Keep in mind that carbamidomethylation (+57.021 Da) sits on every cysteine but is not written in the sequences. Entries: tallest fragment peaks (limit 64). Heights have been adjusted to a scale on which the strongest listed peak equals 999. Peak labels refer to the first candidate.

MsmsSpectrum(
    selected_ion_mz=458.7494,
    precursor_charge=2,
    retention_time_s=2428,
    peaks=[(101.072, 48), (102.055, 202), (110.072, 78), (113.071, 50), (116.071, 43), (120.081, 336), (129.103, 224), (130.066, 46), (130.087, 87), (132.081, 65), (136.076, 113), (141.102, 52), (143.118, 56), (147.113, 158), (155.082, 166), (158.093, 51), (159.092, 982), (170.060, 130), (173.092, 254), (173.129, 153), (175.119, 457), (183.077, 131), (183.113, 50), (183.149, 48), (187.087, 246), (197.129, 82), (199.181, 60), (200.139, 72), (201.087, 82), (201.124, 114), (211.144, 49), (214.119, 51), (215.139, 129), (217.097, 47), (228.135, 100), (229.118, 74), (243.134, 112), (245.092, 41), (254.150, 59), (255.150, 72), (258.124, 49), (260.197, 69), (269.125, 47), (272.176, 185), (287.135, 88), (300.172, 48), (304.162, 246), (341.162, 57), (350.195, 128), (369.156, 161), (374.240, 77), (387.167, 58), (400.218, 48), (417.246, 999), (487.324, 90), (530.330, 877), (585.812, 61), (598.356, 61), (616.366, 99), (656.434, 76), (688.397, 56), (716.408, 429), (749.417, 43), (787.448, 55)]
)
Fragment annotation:
mz,ion
175.119,y1 +R
304.162,y2 +E
417.246,y3 +I
530.330,y4 +I
716.408,y5 +W
787.448,y6 +A
201.087,b2 +EA
387.167,b3 +W
158.093,y1-NH3
287.135,y2-NH3
400.218,y3-NH3
350.195,y5-NH3^2
183.077,b2-H2O
369.156,b3-H2O
102.055,a1
173.092,a2
215.139,int(IE-CO)
243.134,int(IE)
258.124,int(AW)
272.176,int(WI-CO)
300.172,int(WI)
159.092,imm. W
Putative peptide: EAWIIER [99%]
Mods: none
Elemental formula: C42H65N11O12
Matched intensity: 61%
Cleavages seen: 6 of 6
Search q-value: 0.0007
Protein match: Aminopeptidase (LOC116303662, A0A6P8IQB2)
Residues: 843-849
Measured neutral mass: 915.484 Da
Cleavage: one end was not made by the enzyme
Residues the ladder does not order: none

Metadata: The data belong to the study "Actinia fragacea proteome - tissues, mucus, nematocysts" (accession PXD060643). The sample material stems from Actinia fragacea. The protease here was trypsin. Measured on Q Exactive HF (HCD).